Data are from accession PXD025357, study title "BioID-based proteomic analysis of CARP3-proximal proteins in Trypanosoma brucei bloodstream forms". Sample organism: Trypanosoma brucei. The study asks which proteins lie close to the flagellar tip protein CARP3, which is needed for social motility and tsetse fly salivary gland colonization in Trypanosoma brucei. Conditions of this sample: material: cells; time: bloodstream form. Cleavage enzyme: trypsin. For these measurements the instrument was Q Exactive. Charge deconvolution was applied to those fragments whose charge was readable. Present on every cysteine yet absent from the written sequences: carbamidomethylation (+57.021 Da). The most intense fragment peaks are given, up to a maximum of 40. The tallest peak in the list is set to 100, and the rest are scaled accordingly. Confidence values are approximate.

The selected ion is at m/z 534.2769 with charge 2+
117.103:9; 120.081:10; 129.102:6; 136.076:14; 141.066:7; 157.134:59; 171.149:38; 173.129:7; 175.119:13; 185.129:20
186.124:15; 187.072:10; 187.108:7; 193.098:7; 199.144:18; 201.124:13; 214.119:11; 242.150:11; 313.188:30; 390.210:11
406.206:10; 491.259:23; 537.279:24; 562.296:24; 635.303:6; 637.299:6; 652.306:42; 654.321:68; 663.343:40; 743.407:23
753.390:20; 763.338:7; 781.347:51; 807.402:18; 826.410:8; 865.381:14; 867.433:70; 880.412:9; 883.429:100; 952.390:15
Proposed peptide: AIGYTGVSGSR
Certainty: 99%
Other contenders: none
Modified residues: none | Calculated monoisotopic mass: 1066.5407 Da | Precursor error: -1.4 ppm | Backbone bonds with an ion: 6 of 10 | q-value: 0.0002 | Organism: Trypanosoma brucei | Observed mass: 1066.539 Da | Order not fixed by the main ion series: A1-I2, G6-V7, S8-S10
Explained peaks:
117.103:9 unassigned; 120.081:10 unassigned; 129.102:6 unassigned; 136.076:14 immonium Y; 141.066:7 unassigned; 157.134:59 a2+; 171.149:38 unassigned; 173.129:7 unassigned; 175.119:13 y1+; 185.129:20 b2+
186.124:15 unassigned; 187.072:10 unassigned; 187.108:7 unassigned; 193.098:7 unassigned; 199.144:18 unassigned; 201.124:13 unassigned; 214.119:11 unassigned; 242.150:11 b3+; 313.188:30 unassigned; 390.210:11 unassigned
406.206:10 y4+; 491.259:23 unassigned; 537.279:24 unassigned; 562.296:24 y6+; 635.303:6 unassigned; 637.299:6 unassigned; 652.306:42 unassigned; 654.321:68 unassigned; 663.343:40 y7+; 743.407:23 unassigned
753.390:20 unassigned; 763.338:7 unassigned; 781.347:51 unassigned; 807.402:18 unassigned; 826.410:8 y8+; 865.381:14 unassigned; 867.433:70 unassigned; 880.412:9 unassigned; 883.429:100 y9+; 952.390:15 unassigned